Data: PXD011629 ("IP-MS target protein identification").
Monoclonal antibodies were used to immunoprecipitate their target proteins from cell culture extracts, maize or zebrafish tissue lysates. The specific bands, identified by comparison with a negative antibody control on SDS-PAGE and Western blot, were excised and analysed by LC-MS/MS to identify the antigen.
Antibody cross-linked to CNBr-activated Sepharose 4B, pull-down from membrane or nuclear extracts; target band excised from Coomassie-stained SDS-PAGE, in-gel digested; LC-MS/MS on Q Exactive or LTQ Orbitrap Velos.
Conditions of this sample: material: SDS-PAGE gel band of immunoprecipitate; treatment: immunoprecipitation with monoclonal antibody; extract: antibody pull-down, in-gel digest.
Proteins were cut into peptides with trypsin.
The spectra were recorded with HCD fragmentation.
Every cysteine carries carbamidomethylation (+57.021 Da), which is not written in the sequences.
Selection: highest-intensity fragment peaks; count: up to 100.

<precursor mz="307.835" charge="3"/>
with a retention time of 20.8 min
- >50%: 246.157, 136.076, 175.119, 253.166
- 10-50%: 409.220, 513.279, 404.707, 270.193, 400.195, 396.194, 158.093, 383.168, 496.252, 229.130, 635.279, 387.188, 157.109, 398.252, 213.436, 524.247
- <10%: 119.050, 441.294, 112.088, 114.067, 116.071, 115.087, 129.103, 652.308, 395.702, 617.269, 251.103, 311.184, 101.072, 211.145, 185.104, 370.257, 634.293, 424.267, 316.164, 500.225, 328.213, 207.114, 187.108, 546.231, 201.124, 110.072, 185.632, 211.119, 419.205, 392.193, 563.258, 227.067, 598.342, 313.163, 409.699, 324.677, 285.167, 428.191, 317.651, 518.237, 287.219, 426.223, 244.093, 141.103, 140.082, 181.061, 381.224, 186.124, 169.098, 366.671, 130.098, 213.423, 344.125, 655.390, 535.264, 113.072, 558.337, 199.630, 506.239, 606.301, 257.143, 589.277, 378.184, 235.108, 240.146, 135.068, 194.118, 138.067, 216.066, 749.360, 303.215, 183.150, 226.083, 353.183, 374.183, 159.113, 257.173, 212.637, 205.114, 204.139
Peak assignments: {"Imm-Q": 101.072, "Imm-R-17": 112.088, "Imm-Y": 136.076, "y1-18": 157.109, "y1-17": 158.093, "y1": 175.119, "b3^2": 199.630, "y3^2": 205.114, "int(YA-28)": 207.114, "y2-17": 229.130, "int(YA)": 235.108, "int(QD)": 244.093, "y2": 246.157, "b2-17": 253.166, "b4^2": 257.143, "int(RQ-28)": 257.173, "b2": 270.193, "int(RQ)": 285.167, "y5-18^2": 317.651, "a3": 370.257, "b3-17": 381.224, "y3-17": 392.193, "y6-18^2": 395.702, "y6-17^2": 396.194, "b3": 398.252, "int(RQD)": 400.195, "y6^2": 404.707, "y3": 409.220, "b4-17": 496.252, "y4-18": 506.239, "b4": 513.279, "y4": 524.247, "int(RQDY)": 563.258, "y5-18": 634.293, "y5-17": 635.279, "y5": 652.308}
Best match: LRQDYAR, near certain, 99%
PTMs: none
Formula: C39H64N14O12
Calculated mass: 920.4828 Da
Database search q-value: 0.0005
Protein: Kinectin (KTN1, Q86UP2)
Precursor neutral mass: 920.483 Da